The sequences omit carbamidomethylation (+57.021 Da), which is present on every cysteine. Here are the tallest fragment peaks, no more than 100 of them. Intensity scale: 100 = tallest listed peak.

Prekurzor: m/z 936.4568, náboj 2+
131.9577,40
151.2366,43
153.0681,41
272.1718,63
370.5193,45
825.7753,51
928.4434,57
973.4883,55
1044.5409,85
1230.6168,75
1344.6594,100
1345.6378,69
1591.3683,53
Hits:
#1 LGEEVNGEATESQQKPR [high, 90%]
Modified residues: none; Share of listed intensity explained: 49%; Cleavages seen: 5 of 16; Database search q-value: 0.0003; Measured neutral mass: 1870.899 Da
Ions assigned:
m/z 272.1718: y2
m/z 973.4883: y8
m/z 1044.5409: y9
m/z 1230.6168: y11
m/z 1344.6594: y12

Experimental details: Species listed for the study: Homo sapiens and Mus musculus. The digesting enzyme was trypsin. The peptides were measured on Q Exactive.